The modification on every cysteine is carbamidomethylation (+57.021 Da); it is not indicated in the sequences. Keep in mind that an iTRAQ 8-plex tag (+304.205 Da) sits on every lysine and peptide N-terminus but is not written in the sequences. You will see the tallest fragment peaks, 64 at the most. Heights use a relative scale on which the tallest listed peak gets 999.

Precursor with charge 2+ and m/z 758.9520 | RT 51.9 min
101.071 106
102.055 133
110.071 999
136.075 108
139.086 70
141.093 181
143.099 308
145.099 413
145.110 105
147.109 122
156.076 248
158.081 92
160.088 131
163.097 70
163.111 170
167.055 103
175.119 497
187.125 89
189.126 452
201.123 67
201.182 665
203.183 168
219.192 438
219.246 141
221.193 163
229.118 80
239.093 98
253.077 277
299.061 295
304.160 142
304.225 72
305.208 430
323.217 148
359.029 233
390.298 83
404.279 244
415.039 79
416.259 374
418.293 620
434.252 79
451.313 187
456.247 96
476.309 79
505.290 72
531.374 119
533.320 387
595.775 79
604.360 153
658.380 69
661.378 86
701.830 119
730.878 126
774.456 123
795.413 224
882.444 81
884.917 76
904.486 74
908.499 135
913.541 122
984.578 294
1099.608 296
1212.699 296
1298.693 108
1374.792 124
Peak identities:
ion	m/z
y1 +R	175.119
y3 +QL	416.259
y8	913.541
y9 +A	984.578
y10 +D	1099.608
b1 +I	418.293
b2 +D	533.320
b3 +A	604.360
b4 +G	661.378
b5 +L	774.456
a1	390.298
Imm-Q	101.071
whole tag	305.208
Proposed sequence: IDAGLVLDQLR
Confidence in the match: 0.99
Modifications: only the fixed ones | Chemical formula: C60[13C]7H117N18[15N]O20 | Monoisotopic mass: 1515.8927 Da | Precursor mass error: -2.2 ppm | Intensity explained: 28% | Backbone bonds with an ion: 7 of 10 | Protein's organism: Penaeus vannamei | Precursor neutral mass: 1515.889 Da | Order not shown by the fragments: V6-D8, Q9-L10

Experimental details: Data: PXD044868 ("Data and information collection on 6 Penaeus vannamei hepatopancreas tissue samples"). Sample organism: Penaeus vannamei. Sample details: material: hepatopancreas; treatment: white spot syndrome virus infection; time: 12 h post infection. Digestion: trypsin. Data were collected on Q Exactive HF.